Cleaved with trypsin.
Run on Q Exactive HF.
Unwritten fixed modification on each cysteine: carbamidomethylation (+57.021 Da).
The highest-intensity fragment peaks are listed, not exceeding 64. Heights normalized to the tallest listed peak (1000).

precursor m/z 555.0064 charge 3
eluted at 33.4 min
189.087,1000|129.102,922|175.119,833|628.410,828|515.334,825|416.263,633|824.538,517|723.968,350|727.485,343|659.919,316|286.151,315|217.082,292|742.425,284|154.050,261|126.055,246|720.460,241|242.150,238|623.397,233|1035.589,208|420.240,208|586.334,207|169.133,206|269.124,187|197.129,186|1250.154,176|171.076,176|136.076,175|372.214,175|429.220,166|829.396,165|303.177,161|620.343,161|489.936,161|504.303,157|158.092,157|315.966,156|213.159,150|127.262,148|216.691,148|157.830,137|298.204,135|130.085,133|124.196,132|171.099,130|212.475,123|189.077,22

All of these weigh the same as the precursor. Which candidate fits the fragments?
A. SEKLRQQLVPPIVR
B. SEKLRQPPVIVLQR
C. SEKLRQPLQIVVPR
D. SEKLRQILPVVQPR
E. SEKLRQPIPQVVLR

Answer: B, SEKLRQPPVIVLQR.

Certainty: 99%
Peak assignments:
175.119  y1 +R
303.177  y2 +Q
416.263  y3 +L
515.334  y4 +V
628.410  y5 +I
727.485  y6 +V
824.538  y7 +P
659.919  y11^2
723.968  y12^2 +K
217.082  b2 +SE
742.425  b6
420.240  b7^2 +P
1035.589  b9 +PV
158.092  y1-NH3
286.151  y2-NH3
189.087  a2
169.133  internal PV-CO
197.129  internal PV
213.159  internal VI
242.150  internal LQ